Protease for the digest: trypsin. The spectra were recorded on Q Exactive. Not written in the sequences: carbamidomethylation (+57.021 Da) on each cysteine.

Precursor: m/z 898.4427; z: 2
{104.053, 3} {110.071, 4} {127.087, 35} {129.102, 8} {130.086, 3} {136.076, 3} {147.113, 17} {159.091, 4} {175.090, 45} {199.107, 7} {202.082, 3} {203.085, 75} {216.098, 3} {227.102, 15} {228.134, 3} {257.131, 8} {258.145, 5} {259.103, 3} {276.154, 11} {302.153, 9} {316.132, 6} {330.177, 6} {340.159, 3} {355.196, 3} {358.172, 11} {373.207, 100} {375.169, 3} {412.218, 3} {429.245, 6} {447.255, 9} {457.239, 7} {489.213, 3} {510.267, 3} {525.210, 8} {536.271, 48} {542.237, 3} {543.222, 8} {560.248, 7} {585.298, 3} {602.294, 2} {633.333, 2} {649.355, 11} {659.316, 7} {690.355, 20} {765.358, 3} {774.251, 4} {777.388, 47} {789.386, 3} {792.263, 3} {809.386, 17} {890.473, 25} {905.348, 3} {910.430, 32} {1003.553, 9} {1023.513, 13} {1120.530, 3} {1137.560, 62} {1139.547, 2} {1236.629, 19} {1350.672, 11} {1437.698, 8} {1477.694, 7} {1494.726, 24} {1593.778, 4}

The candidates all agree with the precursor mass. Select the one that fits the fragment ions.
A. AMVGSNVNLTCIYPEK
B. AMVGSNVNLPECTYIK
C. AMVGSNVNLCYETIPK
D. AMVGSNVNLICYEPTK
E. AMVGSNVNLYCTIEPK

Best fit: A
The counts of b and y ions that match are 18 for A, 13 for B, 13 for C, 13 for D and 14 for E.

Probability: 99%
Annotated peaks: 147.11 -> y(1) +K; 276.15 -> y(2) +E; 373.21 -> y(3) +P; 536.27 -> y(4) +Y; 649.36 -> y(5) +I; 809.39 -> y(6) +C; 910.43 -> y(7) +T; 1023.51 -> y(8) +L; 1137.56 -> y(9) +N; 1236.63 -> y(10) +V; 1350.67 -> y(11) +N; 1437.70 -> y(12) +S; 1494.73 -> y(13) +G; 1593.78 -> y(14) +V; 203.09 -> b(2) +AM; 302.15 -> b(3) +V; 560.25 -> b(6) +GSN; 659.32 -> b(7) +V; 129.10 -> y(1)-18; 130.09 -> y(1)-17; 258.15 -> y(2)-18; 355.20 -> y(3)-18; 1120.53 -> y(9)-17; 1477.69 -> y(13)-17; 542.24 -> b(6)-18; 543.22 -> b(6)-17; 175.09 -> a(2); 199.11 -> PE-28 internal; 202.08 -> SN internal; 227.10 -> PE internal; 228.13 -> NL internal; 259.10 -> GSN internal; 358.17 -> VGSN internal; 375.17 -> LTC internal; 489.21 -> NLTC internal; 104.05 -> Imm-M; 136.08 -> Imm-Y